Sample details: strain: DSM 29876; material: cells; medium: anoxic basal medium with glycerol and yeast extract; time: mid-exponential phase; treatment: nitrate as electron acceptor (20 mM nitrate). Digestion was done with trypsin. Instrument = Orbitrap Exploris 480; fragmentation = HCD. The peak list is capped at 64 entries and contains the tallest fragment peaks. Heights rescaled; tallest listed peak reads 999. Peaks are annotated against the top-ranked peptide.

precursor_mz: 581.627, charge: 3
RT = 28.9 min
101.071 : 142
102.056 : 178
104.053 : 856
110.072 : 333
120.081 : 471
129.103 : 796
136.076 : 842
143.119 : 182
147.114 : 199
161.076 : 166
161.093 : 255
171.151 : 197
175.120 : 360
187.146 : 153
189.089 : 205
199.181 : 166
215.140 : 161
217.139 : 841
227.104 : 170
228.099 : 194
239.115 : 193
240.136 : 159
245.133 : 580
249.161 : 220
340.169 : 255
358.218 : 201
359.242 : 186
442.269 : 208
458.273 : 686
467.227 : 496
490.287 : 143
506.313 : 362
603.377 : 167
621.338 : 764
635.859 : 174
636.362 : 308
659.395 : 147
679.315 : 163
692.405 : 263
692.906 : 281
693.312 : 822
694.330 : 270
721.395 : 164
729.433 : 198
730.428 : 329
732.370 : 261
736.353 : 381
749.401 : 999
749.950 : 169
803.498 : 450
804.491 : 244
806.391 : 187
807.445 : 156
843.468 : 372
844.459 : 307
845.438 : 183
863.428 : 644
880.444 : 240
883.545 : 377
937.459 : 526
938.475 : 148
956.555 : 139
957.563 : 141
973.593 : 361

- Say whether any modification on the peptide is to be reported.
  Modifications to report: none.

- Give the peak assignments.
  175.120 y1 +R; 359.242 y3 +IA; 506.313 y4 +F; 621.338 y5 +D; 749.401 y6 +Q; 880.444 y7 +M; 937.459 y8 +G; 239.115 b2 +TH; 467.227 b4 +ID; 693.312 b6 +PE; 863.428 b8 +LG; 732.370 y6-NH3; 101.071 immonium Q; 102.056 immonium E; 104.053 immonium M; 110.072 immonium H; 120.081 immonium F

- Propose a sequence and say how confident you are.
  THIDPELGMQDFIAR, near certain